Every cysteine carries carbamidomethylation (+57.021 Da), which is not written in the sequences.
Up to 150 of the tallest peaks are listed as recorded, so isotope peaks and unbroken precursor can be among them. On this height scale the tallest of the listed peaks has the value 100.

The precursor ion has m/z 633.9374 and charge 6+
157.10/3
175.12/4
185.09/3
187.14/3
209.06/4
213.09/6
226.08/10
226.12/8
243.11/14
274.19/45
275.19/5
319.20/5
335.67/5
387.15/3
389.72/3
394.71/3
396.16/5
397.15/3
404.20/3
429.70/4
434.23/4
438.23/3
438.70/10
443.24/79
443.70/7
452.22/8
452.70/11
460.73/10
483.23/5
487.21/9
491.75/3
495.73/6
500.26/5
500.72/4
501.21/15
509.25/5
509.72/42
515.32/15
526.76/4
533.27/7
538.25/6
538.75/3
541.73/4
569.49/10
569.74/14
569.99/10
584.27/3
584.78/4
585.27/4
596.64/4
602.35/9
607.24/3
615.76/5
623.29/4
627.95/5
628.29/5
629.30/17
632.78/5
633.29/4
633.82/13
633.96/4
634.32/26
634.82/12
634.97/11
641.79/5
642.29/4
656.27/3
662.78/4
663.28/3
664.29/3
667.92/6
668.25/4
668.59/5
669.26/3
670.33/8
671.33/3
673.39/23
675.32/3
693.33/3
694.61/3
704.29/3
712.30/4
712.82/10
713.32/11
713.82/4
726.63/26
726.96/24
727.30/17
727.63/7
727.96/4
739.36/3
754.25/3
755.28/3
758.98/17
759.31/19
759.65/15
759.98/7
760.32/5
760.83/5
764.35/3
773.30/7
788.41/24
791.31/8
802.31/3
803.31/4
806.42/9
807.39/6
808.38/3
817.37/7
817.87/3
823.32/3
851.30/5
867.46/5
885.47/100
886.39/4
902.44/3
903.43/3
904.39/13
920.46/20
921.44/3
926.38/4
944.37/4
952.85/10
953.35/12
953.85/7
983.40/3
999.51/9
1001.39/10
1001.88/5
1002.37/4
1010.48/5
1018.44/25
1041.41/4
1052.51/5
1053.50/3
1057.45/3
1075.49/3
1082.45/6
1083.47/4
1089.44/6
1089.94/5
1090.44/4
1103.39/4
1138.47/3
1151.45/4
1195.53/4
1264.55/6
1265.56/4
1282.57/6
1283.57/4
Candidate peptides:
- NQPQLCAGHTCGLSPPDDCEHPHDHMHHGSDVR (strong)
Modifications: only the fixed ones
Molecular formula: C153H228N54O53S4
Precursor error: +3.1 ppm
Bond coverage: 13 of 32
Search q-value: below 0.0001
Observed mass: 3797.581 Da
Residues the ladder does not order: N1-Q2, P3-G12, L13-S14, P16-D17, D18-H21, H23-D24, H25-M26, G29-D31
Peak identities:
  274.19 y2+
  726.63 y18+++
  726.96 y18+++ isotope
  759.31 y19+++ isotope
  727.30 y18+++ 2nd isotope
  758.98 y19+++
  759.65 y19+++ 2nd isotope
  243.11 b2+
  713.32 y12++ isotope
  226.08 b2-NH3+
  712.82 y12++
  670.33 y6+
  759.98 y19+++ 3rd isotope
  727.63 y18+++ 3rd isotope
  533.27 y5+
  1089.44 y18++
  538.25 y9++
  807.39 y7+
  1089.94 y18++ isotope
  275.19 y2+ isotope
  335.67 y6++
  713.82 y12++ 2nd isotope
  662.78 b12++
  1090.44 y18++ 2nd isotope
  175.12 y1+
  983.40 y16++
  664.29 y11++
  671.33 y6+ isotope
  404.20 y7++
  538.75 y9++ isotope
  663.28 b12++ isotope
  1075.49 y9+

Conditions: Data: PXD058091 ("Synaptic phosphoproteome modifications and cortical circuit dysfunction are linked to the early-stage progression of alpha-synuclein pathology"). In terms of species, the sample is from Mus musculus. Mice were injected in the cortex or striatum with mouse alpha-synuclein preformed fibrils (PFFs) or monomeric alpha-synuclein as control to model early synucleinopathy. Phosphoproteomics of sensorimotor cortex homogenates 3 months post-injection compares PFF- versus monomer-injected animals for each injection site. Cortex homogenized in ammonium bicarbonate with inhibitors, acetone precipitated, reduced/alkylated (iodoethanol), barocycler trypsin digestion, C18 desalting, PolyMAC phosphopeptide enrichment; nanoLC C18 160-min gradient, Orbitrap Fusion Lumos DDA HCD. Sample details: strain: C57; material: sensorimotor cortex homogenate; treatment: alpha-synuclein preformed fibrils; time: 3 months post-injection; extract: phosphopeptide enrichment (PolyMAC). Peptides were produced with trypsin as the protease. Instrument = Orbitrap Fusion Lumos; fragmentation = HCD.